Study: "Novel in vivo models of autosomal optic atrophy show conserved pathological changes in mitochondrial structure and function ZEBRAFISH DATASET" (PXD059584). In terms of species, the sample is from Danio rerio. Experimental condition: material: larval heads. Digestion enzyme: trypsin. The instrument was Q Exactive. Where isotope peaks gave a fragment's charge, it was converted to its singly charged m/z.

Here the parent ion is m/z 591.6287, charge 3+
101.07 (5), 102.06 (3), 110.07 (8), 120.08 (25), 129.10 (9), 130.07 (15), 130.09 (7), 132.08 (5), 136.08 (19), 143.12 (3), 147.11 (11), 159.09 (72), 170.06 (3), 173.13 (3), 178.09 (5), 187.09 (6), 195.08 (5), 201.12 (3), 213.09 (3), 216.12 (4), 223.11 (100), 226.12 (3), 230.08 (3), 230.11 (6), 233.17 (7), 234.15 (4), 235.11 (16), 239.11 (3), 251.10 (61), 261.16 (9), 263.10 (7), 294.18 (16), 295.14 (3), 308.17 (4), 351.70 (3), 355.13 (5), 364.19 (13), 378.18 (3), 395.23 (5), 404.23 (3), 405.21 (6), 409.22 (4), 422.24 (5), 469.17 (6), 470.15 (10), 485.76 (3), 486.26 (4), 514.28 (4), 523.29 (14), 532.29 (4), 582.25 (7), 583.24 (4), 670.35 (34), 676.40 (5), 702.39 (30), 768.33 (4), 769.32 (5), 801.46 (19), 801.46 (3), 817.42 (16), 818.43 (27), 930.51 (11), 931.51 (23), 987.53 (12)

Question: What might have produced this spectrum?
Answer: {"QENDLWWVGLHTFK": "near certain"}

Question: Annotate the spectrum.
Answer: 147.11: y1 +K, 294.18: y2 +F, 395.23: y3 +T, 532.29: y4 +H, 702.39: y6 +GL, 351.70: y6²⁺, 801.46: y7 +V, 987.53: y8 +W, 129.10: y1-H2O, 130.09: y1-NH3, 514.28: y4-H2O, 485.76: y8-NH3²⁺, 355.13: b3-NH3, 469.17: b4-H2O, 470.15: b4-NH3, 582.25: b5-H2O, 583.24: b5-NH3, 768.33: b6-H2O, 769.32: b6-NH3, 101.07: a1, 230.11: a2, 308.17: int. GLH, 409.22: int. GLHT, 102.06: immonium E, 110.07: immonium H, 120.08: immonium F, 159.09: immonium W, 486.26: y8-NH3²⁺+i

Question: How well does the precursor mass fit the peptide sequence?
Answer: theoretical_mz=591.6300; error=-2.2 ppm.

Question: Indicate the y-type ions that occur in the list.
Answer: y1, y2, y3, y4, y6, y7 and y8.

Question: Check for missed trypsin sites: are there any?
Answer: None were missed.